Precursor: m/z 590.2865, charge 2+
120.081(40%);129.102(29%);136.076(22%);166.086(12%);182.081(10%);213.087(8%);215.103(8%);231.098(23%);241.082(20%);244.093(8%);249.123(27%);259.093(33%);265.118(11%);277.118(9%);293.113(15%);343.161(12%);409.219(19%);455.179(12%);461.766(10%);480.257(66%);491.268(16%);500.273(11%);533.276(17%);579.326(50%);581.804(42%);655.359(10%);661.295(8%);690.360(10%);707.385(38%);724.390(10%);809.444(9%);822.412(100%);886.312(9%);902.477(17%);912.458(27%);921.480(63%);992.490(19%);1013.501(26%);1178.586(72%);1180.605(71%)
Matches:
- EEVDQVARAY - 0.99
Mods: none | Calculated monoisotopic mass: 1178.5568 Da | Precursor error: +1.4 ppm | Bonds covered: 7 of 9 | Taxon: Homo sapiens | Precursor neutral mass: 1178.558 Da
Explained peaks: 136.076: Imm-Y; 182.081: y1; 215.103: internal-VD; 231.098: a2; 241.082: b2-H2O; 244.093: internal-DQ; 259.093: b2; 343.161: internal-VDQ; 409.219: y3; 455.179: b4-H2O; 480.257: y4; 579.326: y5; 690.360: y6-NH3; 707.385: y6; 822.412: y7; 921.480: y8

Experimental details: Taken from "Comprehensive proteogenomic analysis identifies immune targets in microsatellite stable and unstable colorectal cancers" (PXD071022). The sample derives from Homo sapiens. The peptides under study were measured in the absence of a protease digestion step. Acquired on Orbitrap Ascend.